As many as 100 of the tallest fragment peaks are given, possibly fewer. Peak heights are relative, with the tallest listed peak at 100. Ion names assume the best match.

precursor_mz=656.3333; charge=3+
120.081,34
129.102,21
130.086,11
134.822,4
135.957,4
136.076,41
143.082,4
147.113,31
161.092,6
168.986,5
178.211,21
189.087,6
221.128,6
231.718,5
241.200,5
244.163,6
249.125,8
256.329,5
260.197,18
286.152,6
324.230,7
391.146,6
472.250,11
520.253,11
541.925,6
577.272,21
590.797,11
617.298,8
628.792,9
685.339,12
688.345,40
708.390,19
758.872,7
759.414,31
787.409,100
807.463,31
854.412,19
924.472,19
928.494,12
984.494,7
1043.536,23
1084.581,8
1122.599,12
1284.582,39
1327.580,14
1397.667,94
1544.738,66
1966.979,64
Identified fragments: 147.11 (y1 +K), 260.20 (y2 +I), 928.49 (y7), 1043.54 (y8 +N[Deamidated]), 590.80 (y9 2+ +H), 286.15 (b2 +ER), 617.30 (b5 +PAY), 688.35 (b6 +A), 787.41 (b7 +V), 924.47 (b8 +H), 520.25 (b9 2+ +N[Deamidated]), 577.27 (b10 2+ +N), 1284.58 (b11 +M), 1397.67 (b12 +L), 1544.74 (b13 +F), 854.41 (b14 2+ +Y), 129.10 (y1-H2O), 130.09 (y1-NH3), 759.41 (a7), 1966.98 (precursor), 120.08 (imm(F)), 136.08 (imm(Y))
Possible peptides: {"ERPAYAVHN[Deamidated]NMLFYIK": "very likely, 95%"}
Calculated monoisotopic mass: 1965.9771 Da
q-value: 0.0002

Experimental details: Species in the dataset: Spodoptera frugiperda and Trichoplusia ni. Sample conditions: strain: High Five; material: cells; extract: tryptic peptides, high pH reversed-phase prefractionated; method: MaxQuant Andromeda peak list, HCD FTMS. Digestion: trypsin. Fragment m/z values are singly charged equivalents where a charge could be assigned, and as recorded otherwise.